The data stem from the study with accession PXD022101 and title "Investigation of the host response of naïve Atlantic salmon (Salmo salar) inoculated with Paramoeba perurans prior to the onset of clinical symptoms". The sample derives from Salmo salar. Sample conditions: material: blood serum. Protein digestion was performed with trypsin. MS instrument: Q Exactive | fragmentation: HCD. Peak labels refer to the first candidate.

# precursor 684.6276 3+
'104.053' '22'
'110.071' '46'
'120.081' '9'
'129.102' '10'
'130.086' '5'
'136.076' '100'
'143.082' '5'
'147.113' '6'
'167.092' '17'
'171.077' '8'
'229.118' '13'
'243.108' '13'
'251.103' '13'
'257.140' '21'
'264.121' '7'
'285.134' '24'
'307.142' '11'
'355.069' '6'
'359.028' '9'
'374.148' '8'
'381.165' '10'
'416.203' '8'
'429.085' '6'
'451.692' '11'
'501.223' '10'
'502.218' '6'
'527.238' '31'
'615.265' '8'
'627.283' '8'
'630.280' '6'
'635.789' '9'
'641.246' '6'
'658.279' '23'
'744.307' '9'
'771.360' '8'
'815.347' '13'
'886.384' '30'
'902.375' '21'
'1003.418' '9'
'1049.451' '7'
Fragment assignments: 147.11 is y1 +K, 307.14 is y2 +C(cam), 501.22 is y3 +H(cam), 615.27 is y4 +N, 744.31 is y5 +E, 815.35 is y6 +A, 902.38 is y7 +S, 451.69 is y7^2, 1003.42 is y8 +T, 502.22 is y8^2, 285.13 is b2 +HF, 527.24 is b4 +NQ, 264.12 is b4^2, 658.28 is b5 +M, 771.36 is b6 +L, 886.38 is b7 +D, 1049.45 is b8 +Y, 129.10 is y1-H2O, 130.09 is y1-NH3, 381.17 is b3-H2O, 641.25 is b5-NH3, 257.14 is a2, 630.28 is a5, 229.12 is internal LD, 243.11 is internal NQ, 374.15 is internal NQM, 104.05 is imm M, 110.07 is imm H, 120.08 is imm F, 136.08 is imm Y
Possible peptides:
1. HFNQMLDYTSAENH(cam)C(cam)K (probable, 90%)
Chemical formula: C86H126N26O29S2 | Bond coverage: 13 of 15